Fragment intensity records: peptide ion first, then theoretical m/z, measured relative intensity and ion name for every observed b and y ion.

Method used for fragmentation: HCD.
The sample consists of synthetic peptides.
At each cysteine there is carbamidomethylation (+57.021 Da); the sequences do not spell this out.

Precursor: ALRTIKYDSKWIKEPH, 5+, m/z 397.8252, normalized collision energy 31
156.077	909	y1
185.128	40	b2
253.130	999	y2
255.637	50	y4++
312.179	40	y5++
321.187	10	b8+++
341.230	90	b3
342.191	739	y8+++
342.232	40	b6++
382.172	130	y3
405.219	200	y6++
423.763	100	b7++
434.887	30	y10+++
442.277	150	b4
454.922	30	b11+++
469.266	100	y7++
477.586	30	y11+++
481.277	420	b8++
510.267	260	y4
512.782	80	y8++
524.793	10	b9++
535.315	10	b13+++
555.361	210	b5
570.296	90	y9++
588.840	80	b10++
623.351	120	y5
651.828	80	y10++
681.880	30	b11++
683.456	140	b6
715.875	20	y11++
809.430	60	y6
961.547	10	b8

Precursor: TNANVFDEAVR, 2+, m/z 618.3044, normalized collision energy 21
175.119	80	y1
216.098	410	b2
274.187	40	y2
287.135	210	b3
345.224	50	y3
401.178	140	b4
474.267	60	y4
500.246	350	b5
510.759	50	y9++
567.781	50	y10++
589.294	200	y5
647.315	40	b6
736.362	999	y6
762.342	10	b7
835.431	230	y7
949.474	310	y8
962.421	10	b9
1020.511	400	y9
1061.490	20	b10

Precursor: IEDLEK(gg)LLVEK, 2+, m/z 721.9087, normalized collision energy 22
147.113	420	y1
243.134	509	b2
276.155	539	y2
358.161	509	b3
375.224	659	y3
471.245	200	b4
488.308	340	y4
543.332	130	y8++
600.288	200	b5
600.845	879	y9++
601.392	340	y5
665.367	629	y10++
842.425	240	b6
843.530	340	y6
955.509	539	b7
972.572	549	y7
1068.594	569	b8
1085.656	380	y8
1167.662	480	b9
1200.683	999	y9
1296.705	340	b10
1329.726	130	y10

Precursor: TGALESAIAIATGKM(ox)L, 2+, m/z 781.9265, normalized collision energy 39
132.102	20	y1
159.076	769	b2
230.114	999	b3
279.137	280	y2
343.198	280	b4
407.232	130	y3
464.254	160	y4
472.240	120	b5
559.272	20	b6
565.301	150	y5
630.309	50	b7
636.339	130	y6
743.393	10	b8
749.423	30	y7
814.430	10	b9
820.460	50	y8
933.544	20	y9
1091.613	10	y11

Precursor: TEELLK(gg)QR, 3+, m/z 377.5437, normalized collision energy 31
175.119	460	y1
231.098	759	b2
303.178	999	y2
360.140	470	b3
473.224	100	b4
545.315	699	y3
658.399	539	y4
771.484	100	y5

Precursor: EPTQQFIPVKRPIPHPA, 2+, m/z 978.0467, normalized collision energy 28
187.108	150	y2
421.219	130	y4
731.336	90	b6
787.457	100	y7
814.475	70	y14++
844.420	180	b7
864.999	80	y15++
884.996	300	b15++
913.525	310	y16++
915.552	70	y8
933.523	70	b16++
1111.673	999	y10
1224.758	190	y11
1371.826	210	y12
1499.885	90	y13
1534.874	60	b13

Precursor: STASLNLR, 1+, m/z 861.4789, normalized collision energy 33
175.119	999	y1
288.203	180	y2
347.156	240	b4
515.330	140	y4
574.283	150	b6
687.367	170	b7

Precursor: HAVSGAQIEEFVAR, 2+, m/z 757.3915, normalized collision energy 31
175.119	120	y1
209.103	999	b2
246.156	30	y2
308.172	220	b3
345.224	20	y3
395.204	60	b4
452.225	30	b5
492.293	70	y4
523.262	40	b6
621.336	60	y5
651.321	40	b7
750.378	70	y6
764.405	30	b8
863.462	60	y7
893.448	20	b9
991.521	60	y8
1022.490	20	b10
1062.558	50	y9
1119.579	130	y10
1206.611	420	y11
1305.680	420	y12
1376.717	170	y13

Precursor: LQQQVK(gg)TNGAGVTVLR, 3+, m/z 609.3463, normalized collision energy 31
175.119	140	y1
242.150	589	b2
288.203	90	y2
370.208	140	b3
387.271	90	y3
488.319	579	y4
494.283	30	y10++
498.267	130	b4
587.388	110	y5
591.815	20	b10++
597.336	210	b5
615.352	210	y11++
644.409	999	y6
664.886	120	y12++
715.446	250	y7
728.915	40	y13++
772.468	569	y8
792.944	80	y14++
886.510	310	y9
987.558	370	y10
1229.696	60	y11
1328.765	30	y12

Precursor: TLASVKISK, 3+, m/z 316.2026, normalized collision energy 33
147.113	380	y1
215.139	170	b2
234.145	999	y2
238.166	40	y4++
286.176	20	b3
287.700	100	y5++
331.216	360	y6++
347.229	789	y3
366.734	190	y7++
475.324	789	y4
574.392	280	y5
661.424	460	y6
732.461	190	y7